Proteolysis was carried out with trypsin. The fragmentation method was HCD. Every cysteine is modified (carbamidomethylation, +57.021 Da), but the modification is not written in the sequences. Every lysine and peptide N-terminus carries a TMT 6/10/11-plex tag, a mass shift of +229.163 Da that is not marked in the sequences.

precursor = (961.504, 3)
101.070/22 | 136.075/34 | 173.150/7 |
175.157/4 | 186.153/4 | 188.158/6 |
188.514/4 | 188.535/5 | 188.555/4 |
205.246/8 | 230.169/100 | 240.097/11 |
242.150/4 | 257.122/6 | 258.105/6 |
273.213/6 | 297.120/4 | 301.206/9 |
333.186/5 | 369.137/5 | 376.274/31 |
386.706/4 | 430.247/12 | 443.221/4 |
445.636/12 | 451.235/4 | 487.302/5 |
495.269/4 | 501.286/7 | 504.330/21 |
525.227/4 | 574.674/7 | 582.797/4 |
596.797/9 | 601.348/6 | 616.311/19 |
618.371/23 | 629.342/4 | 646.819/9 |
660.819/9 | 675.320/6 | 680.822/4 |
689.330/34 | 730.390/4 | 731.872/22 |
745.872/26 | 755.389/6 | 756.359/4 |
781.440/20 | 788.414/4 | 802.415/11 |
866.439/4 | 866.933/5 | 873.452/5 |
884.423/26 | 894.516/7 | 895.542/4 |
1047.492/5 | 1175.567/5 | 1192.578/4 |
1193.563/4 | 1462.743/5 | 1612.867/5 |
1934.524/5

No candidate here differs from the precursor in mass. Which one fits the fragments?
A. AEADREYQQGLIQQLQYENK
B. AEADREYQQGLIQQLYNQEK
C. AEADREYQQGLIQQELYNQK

C
Looking at matched b and y ions, we get 14 for A, 14 for B and 18 for C.

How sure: secure, 99%
Interpreted peaks: cleaved tag 230.169, imm(Y) 136.075, b10++ 689.330, y1 376.274, b6-NH3 884.423, b11++ 745.872, y3 618.371, imm(Q) 101.070, y2 504.330, y4 781.440, b4 616.311, b2 430.247, b12++ 802.415, int QE-H2O 240.097, b1 301.206, b8++ 596.797, b9++ 660.819, y5 894.516, b3 501.286, int QQ 257.122, a1 273.213, b5-NH3 755.389, y3-NH3 601.348, int QE 258.105, b13++ isotope 866.933, b7-NH3 1047.492, y2-NH3 487.302, b8-NH3 1175.567, b6++ 451.235, b13++ 866.439, int IQ 242.150, b10-NH3++ 680.822, b8 1192.578, b5++ 386.706, b8 isotope 1193.563